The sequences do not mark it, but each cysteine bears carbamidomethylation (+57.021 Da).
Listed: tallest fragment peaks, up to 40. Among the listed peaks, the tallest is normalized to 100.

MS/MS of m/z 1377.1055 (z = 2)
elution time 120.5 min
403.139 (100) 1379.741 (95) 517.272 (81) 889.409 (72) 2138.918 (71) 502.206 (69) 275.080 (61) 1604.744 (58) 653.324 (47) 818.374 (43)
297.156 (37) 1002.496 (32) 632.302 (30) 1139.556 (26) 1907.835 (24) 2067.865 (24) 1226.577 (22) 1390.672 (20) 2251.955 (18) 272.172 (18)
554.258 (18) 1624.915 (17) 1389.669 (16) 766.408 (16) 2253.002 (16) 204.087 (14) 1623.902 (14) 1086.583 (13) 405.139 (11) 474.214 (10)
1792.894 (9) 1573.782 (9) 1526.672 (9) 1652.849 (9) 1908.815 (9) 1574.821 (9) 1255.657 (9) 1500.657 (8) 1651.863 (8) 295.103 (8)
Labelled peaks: 517.272 [y4], 632.302 [y5], 818.374 [y6], 889.409 [y7], 1002.496 [y8], 1139.556 [y9], 1226.577 [y10], 1389.669 [y11], 1604.744 [y13], 1907.835 [y16], 2067.865 [y17], 2138.918 [y18], 275.080 [b2], 403.139 [b3], 502.206 [b4], 474.214 [a4], 1390.672 [y11 iso1]
Assignment: NCQVIACSTDSQYSHLAWDNLDR (99%)
PTMs: only the fixed ones
Elemental formula: C114H173N35O41S2
Monoisotopic mass: 2752.1970 Da
Precursor error: -0.2 ppm
Share of listed intensity explained: 64%
Bonds covered: 15 of 22
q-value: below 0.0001
Residues the ladder does not order: N1-C2, S8-D10, S11-Q12, N20-R23

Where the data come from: Species: Schistosoma mansoni. The sample: material: male posterior third (back end); time: adult, 45 days after mouse infection; sex: male. Cleaved with trypsin.